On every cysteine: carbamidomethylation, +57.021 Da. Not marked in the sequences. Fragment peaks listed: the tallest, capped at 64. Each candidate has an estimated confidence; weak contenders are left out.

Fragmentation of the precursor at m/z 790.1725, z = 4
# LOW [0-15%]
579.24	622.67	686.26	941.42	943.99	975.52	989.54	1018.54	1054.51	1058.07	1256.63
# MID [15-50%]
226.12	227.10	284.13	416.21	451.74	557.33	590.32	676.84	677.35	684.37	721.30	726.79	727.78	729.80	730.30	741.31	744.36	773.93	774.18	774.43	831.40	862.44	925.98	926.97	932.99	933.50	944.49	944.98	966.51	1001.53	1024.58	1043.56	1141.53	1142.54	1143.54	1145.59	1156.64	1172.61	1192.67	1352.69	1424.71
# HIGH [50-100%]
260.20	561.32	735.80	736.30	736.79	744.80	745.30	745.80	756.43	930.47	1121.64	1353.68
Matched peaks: 260.20 y(2) +IK; 557.33 y(5) +PAE; 1024.58 y(9); 1121.64 y(10) +P; 561.32 y(10)++; 1192.67 y(11) +A; 944.98 y(17)++; 1001.53 y(18)++ +L; 1058.07 y(19)++ +I; 684.37 b(7); 831.40 b(8) +M[Oxidation]; 416.21 b(8)++; 930.47 b(9) +V; 1043.56 b(10) +L; 1156.64 b(11) +I; 862.44 b(16)++; 926.97 b(17)++ +E; 284.13 b(3)-NH3
Peptide candidates: {"KGDLNVGM[Oxidation]VLILPEGFELAPPDRVPAEIK and an aluminium ion in place of three protons (+23.958 Da), position not fixed by the fragments": "toss-up, 40%"}

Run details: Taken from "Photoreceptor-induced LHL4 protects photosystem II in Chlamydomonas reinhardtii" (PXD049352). The sample was prepared from Chlamydomonas reinhardtii. Enzyme: trypsin. Mass spectrometer: Orbitrap Exploris 480.